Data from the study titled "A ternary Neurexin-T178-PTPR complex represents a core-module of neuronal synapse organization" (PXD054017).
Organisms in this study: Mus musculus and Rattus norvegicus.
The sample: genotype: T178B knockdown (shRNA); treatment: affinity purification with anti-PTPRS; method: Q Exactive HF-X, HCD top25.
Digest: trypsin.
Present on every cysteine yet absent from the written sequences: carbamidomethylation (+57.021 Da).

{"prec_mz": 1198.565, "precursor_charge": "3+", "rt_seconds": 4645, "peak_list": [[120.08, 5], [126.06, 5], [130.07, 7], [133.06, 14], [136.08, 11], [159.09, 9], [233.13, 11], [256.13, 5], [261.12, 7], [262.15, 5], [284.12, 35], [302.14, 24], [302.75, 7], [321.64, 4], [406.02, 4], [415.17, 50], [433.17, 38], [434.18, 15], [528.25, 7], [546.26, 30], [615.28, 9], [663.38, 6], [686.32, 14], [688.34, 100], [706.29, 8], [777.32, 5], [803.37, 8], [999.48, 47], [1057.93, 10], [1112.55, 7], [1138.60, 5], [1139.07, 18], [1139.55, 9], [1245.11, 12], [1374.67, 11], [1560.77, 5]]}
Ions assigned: y7 (688.34); y8 +D (803.37); y10 +PV (999.48); y13 +DFL (1374.67); b3 +[Formyl]-TAT (302.14); b4 +M (433.17); b5 +L (546.26); b6 +C (706.29); b7 +A (777.32); b3-H2O (284.12); b4-H2O (415.17); b5-H2O (528.25); imm F (120.08); imm W (159.09)
Leading candidate: [Formyl]-TATMLCAASGNPDPEITWFKDFLPVDPSASNGR (prob. 40%)
Observed mass: 3592.673 Da